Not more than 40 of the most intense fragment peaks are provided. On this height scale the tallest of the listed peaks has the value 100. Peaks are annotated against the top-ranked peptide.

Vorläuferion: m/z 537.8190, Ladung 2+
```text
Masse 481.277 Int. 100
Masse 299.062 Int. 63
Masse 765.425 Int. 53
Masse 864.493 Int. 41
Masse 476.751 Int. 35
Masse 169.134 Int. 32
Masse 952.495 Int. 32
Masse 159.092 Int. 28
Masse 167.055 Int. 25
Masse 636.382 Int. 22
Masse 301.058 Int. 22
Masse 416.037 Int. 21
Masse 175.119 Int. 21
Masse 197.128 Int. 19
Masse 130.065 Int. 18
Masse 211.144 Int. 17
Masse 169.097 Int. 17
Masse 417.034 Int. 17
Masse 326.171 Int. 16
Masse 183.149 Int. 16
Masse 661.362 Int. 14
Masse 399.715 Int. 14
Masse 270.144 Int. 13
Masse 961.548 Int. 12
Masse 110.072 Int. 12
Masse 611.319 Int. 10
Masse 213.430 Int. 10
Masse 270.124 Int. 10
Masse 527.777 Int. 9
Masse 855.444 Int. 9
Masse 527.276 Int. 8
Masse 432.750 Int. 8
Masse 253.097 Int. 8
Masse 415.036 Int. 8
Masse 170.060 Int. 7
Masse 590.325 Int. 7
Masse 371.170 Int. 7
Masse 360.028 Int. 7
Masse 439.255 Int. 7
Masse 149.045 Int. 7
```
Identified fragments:
y1: 175.119
y5: 636.382
y6: 765.425
y7: 864.493
y7²⁺: 432.750
y8: 961.548
y8²⁺: 481.277
b2: 211.144
b4: 439.255
a2: 183.149
int(PVE): 326.171
Top hit: LPVEVAYKR (prob. 99%)
Modified residues: none
Elemental formula: C50H83N13O13
Theoretical neutral mass: 1073.6233 Da
Share of listed intensity explained: 39%
Backbone bonds with an ion: 5 of 8
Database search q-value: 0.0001
Protein match: Plectin (Plec, Q9QXS1)
Organism: Mus musculus
Order taken from the database: V5-K8

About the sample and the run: Material from Mus musculus was analysed. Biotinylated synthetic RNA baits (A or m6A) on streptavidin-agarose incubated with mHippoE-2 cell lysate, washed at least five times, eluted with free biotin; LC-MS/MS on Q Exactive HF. Sample conditions: strain: mHippoE-2; material: hippocampal cell line lysate; extract: RNA pulldown, streptavidin-agarose, biotin elution. The protein sample was treated with trypsin for digestion. The peptides were measured on Q Exactive HF.